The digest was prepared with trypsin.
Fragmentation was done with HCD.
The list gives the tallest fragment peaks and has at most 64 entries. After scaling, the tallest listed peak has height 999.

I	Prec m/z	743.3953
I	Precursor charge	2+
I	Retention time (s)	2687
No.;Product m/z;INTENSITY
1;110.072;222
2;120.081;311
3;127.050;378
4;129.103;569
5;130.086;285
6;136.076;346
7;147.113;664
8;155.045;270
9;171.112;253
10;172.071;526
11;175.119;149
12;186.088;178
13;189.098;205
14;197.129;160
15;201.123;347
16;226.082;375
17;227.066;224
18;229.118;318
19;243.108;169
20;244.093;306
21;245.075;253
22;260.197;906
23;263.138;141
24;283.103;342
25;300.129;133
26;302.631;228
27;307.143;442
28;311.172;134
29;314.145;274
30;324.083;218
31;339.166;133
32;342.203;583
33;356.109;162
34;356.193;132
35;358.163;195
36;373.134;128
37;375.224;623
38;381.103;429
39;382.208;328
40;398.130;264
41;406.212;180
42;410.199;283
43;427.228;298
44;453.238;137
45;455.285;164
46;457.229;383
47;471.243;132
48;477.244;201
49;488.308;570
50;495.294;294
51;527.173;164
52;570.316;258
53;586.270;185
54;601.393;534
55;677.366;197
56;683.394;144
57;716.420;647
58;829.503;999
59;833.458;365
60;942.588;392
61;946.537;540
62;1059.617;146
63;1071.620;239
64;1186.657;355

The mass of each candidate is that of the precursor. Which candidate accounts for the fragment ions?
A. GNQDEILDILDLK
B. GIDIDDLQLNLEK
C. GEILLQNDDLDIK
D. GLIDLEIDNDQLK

The answer is A. The matched b and y ions number 11 for A, 2 for B, 4 for C and 3 for D.

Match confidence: confident, 99%
Explained peaks: [(147.113, "y1"), (260.197, "y2"), (375.224, "y3"), (488.308, "y4"), (601.393, "y5"), (716.420, "y6"), (829.503, "y7"), (942.588, "y8"), (1186.657, "y10"), (172.071, "b2"), (300.129, "b3"), (129.103, "y1-H2O"), (130.086, "y1-NH3"), (155.045, "b2-NH3"), (283.103, "b3-NH3"), (398.130, "b4-NH3"), (527.173, "b5-NH3"), (342.203, "internal ILD"), (358.163, "internal DEI"), (373.134, "internal QDE"), (455.285, "internal ILDI"), (457.229, "internal DILD"), (471.243, "internal DEIL")]
Probable second peptide in the scan: LGANAILGVSLAVC(cam)K, charge 2, m/z 743.43; its peaks: b2 171.112, y2 307.143, b4 356.193, y3 406.212, b5 427.228, y6 677.366, y8 833.458, y9 946.537, y10 1059.617